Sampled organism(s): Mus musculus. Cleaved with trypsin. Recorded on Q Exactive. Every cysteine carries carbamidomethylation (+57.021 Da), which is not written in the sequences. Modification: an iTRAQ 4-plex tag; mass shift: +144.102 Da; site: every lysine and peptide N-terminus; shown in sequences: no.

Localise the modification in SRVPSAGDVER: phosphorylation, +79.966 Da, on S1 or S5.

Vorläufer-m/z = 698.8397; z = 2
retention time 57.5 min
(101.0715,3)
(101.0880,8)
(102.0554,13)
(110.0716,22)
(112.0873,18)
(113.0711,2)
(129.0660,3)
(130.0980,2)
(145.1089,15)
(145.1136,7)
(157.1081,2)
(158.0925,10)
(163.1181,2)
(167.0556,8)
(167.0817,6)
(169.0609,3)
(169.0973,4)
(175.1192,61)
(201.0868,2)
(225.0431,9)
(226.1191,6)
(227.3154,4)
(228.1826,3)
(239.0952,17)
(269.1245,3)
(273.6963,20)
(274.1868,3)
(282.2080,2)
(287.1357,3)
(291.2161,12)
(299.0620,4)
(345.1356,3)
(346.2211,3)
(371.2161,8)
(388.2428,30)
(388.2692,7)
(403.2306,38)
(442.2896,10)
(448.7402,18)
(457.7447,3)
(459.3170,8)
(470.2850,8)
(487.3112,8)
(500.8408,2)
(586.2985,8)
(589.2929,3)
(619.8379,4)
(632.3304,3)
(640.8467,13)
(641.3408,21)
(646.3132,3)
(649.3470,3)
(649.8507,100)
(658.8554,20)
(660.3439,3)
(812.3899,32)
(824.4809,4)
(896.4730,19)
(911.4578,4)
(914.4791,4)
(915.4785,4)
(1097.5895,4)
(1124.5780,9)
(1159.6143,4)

Site assignment: S5 (SRVPS(ph)AGDVER). The fragment evidence, b2 at 388.2428 and b3 at 487.3112, agrees with S5 but not with S1.

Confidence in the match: secure, 99%
Annotation:
101.0715,internal AG-CO
102.0554,Imm-E
112.0873,Imm-R-NH3
129.0660,internal AG
145.1089,tag ion
157.1081,y1-H2O
158.0925,y1-NH3
175.1192,y1
287.1357,y2-NH3
371.2161,b2-NH3
388.2428,b2
403.2306,y3
448.7402,b8-H3PO4^2
459.3170,a3
470.2850,b3-NH3
487.3112,b3
646.3132,y6
649.8507,precursor-H3PO4^2
812.3899,y8-H3PO4
896.4730,b8-H3PO4
911.4578,y9-H3PO4
1124.5780,b10-H3PO4